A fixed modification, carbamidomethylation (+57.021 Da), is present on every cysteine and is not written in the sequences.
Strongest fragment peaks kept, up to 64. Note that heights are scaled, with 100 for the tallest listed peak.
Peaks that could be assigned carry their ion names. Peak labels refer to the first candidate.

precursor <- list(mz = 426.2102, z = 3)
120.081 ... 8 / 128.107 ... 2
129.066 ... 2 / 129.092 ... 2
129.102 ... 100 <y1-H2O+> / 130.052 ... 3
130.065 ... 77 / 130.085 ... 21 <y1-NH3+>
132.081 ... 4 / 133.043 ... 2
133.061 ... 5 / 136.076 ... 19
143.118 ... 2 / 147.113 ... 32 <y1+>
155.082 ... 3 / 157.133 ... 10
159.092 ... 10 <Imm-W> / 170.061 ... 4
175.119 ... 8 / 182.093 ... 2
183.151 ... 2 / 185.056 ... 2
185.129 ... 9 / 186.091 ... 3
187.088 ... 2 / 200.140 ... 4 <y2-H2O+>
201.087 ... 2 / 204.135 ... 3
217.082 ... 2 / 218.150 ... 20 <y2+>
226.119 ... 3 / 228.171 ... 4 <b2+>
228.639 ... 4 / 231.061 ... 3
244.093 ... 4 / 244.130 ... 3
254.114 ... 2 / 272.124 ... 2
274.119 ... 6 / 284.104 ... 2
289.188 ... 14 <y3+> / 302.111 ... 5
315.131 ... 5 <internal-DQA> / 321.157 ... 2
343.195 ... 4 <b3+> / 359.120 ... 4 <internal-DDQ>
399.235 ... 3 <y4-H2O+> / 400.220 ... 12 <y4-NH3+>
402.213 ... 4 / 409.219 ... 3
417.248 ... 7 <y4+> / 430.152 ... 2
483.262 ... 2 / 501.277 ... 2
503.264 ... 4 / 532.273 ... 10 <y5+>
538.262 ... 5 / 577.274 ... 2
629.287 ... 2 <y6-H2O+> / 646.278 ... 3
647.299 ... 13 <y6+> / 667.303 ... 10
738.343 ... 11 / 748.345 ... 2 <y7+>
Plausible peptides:
* VKDWTDDQAAK, 99%
Calculated mass: 1275.6095 Da | Precursor mass error: -0.6 ppm | Explained intensity: 51% | Cleavages seen: 9 of 10 | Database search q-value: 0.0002 | Observed mass: 1275.609 Da | Order not fixed by the main ion series: V1-K2

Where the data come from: For digestion, trypsin was used. Tandem mass spectra were obtained on Q Exactive HF by means of HCD fragmentation.